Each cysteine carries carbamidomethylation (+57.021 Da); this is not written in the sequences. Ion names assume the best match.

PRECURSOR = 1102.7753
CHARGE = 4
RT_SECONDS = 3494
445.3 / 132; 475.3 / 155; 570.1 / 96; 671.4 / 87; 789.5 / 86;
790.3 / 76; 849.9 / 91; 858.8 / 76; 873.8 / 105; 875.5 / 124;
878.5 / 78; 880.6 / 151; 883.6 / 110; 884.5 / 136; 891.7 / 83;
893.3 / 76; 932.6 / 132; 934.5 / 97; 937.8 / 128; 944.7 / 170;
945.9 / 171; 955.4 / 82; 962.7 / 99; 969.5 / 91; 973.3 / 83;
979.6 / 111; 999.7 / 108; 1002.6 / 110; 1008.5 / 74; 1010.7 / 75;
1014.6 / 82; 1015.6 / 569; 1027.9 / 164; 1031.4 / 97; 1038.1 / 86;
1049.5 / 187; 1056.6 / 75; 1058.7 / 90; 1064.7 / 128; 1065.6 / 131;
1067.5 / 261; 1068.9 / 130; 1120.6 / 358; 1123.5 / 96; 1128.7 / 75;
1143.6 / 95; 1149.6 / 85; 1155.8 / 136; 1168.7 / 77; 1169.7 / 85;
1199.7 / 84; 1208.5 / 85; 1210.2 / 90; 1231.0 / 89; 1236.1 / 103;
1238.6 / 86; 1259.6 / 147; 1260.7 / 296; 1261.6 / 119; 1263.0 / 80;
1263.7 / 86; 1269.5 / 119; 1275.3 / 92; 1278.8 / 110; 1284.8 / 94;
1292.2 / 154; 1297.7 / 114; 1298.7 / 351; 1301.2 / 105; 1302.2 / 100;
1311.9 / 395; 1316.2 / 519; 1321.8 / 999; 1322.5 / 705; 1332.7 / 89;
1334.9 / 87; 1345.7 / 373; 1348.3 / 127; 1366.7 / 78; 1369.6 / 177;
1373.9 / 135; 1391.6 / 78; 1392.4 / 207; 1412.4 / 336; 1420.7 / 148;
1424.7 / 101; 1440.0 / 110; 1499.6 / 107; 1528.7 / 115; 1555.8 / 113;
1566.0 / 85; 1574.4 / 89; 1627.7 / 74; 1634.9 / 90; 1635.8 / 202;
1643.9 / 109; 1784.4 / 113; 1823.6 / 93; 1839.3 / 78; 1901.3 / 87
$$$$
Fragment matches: nothing assigned
Top candidate: unidentified
Precursor neutral mass: 4407.072 Da

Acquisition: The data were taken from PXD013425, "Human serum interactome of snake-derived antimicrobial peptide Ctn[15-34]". The sample was sourced from Homo sapiens. Conditions of this sample: material: serum; extract: affinity purification. Proteins were cut into peptides with trypsin. Mass spectrometer LTQ Orbitrap Velos, fragmentation CID. Low-resolution MS/MS; allow 0.5 m/z on fragment masses.